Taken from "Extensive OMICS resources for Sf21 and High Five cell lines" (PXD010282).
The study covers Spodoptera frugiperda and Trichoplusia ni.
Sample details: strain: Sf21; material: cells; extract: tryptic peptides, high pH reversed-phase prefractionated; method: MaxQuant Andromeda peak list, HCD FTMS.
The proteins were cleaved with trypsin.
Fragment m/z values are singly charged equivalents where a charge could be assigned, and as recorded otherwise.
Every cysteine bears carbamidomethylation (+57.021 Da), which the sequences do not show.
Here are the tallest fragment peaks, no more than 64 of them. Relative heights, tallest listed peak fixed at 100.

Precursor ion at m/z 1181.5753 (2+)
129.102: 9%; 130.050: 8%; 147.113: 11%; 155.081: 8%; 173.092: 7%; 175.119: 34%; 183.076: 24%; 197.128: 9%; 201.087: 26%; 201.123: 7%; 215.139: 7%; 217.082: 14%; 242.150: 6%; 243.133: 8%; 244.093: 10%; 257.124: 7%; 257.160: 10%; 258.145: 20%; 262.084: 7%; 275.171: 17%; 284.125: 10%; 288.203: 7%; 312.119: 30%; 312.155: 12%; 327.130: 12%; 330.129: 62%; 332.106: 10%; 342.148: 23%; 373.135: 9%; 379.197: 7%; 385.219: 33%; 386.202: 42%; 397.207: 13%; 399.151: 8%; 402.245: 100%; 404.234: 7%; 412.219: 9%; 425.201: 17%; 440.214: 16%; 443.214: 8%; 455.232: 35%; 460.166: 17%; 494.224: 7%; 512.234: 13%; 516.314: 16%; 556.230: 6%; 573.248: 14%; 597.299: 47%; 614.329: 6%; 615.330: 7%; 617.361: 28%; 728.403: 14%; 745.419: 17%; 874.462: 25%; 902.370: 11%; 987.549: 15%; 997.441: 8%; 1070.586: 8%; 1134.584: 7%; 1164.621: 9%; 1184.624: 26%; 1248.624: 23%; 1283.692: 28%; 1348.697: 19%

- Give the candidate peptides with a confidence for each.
  EAEISEDQIVNM(ox)IEQTIQQK
Reliability: almost certain, 99%

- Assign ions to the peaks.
  m/z 129.102: y1-H2O
m/z 147.113: y1
m/z 173.092: a2
m/z 183.076: b2-H2O
m/z 197.128: int(TI-H2O)
m/z 201.087: b2
m/z 201.123: int(IS)
m/z 215.139: int(TI)
m/z 217.082: int(SE)
m/z 242.150: int(QI)
m/z 243.133: int(EI)
m/z 244.093: int(DQ)
m/z 257.124: int(QQ)
m/z 257.160: y2-H2O
m/z 258.145: y2-NH3
m/z 262.084: int(NM(ox))
m/z 275.171: y2
m/z 312.119: b3-H2O
m/z 330.129: b3
m/z 332.106: int(SED)
m/z 373.135: int(EDQ)
m/z 385.219: y3-H2O
m/z 386.202: y3-NH3
m/z 425.201: b4-H2O
m/z 443.214: b4
m/z 460.166: int(SEDQ)
m/z 512.234: b5-H2O
m/z 516.314: y4
m/z 617.361: y5
m/z 745.419: y6
m/z 874.462: y7
m/z 902.370: b8
m/z 987.549: y8
m/z 997.441: b9-H2O
m/z 1070.586: y9-CH4SO
m/z 1134.584: y9
m/z 1184.624: y10-CH4SO
m/z 1248.624: y10
m/z 1283.692: y11-CH4SO